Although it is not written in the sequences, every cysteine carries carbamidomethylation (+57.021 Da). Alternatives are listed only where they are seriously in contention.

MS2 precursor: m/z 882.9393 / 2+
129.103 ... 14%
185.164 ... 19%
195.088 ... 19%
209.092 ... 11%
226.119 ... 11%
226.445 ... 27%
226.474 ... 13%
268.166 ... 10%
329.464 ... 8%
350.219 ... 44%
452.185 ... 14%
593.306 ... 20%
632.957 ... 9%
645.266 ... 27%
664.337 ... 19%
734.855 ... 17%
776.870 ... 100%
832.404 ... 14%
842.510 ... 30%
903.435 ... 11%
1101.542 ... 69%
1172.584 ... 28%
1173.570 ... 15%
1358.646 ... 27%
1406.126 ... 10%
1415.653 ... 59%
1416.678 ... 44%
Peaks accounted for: 832.404 = y8; 903.435 = y9; 1101.542 = y11; 1172.584 = y12; 1358.646 = y14; 1415.653 = y15; 776.870 = y16++; 350.219 = b3; 593.306 = b6; 664.337 = b7; 185.164 = a2; 195.088 = internal HG
Likeliest peptide: LVHGGEAPTAASWGAANR
Estimated probability: 0.90
Formula: C76H117N25O24 | Theoretical neutral mass: 1763.8703 Da | Share of listed intensity explained: 62% | Cleavages seen: 7 of 17 | Observed mass: 1763.864 Da | Residues whose order the peaks leave open: L1-V2, G5-E6, P8-T9, A11-R18

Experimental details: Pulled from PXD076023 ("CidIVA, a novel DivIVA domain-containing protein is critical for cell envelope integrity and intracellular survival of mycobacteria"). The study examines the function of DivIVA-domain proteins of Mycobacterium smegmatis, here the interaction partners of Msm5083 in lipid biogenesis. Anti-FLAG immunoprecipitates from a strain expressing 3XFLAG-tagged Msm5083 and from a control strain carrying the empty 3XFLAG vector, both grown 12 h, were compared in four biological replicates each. Protease: trypsin. Instrument used: orbitrap. Fragmentation used: HCD.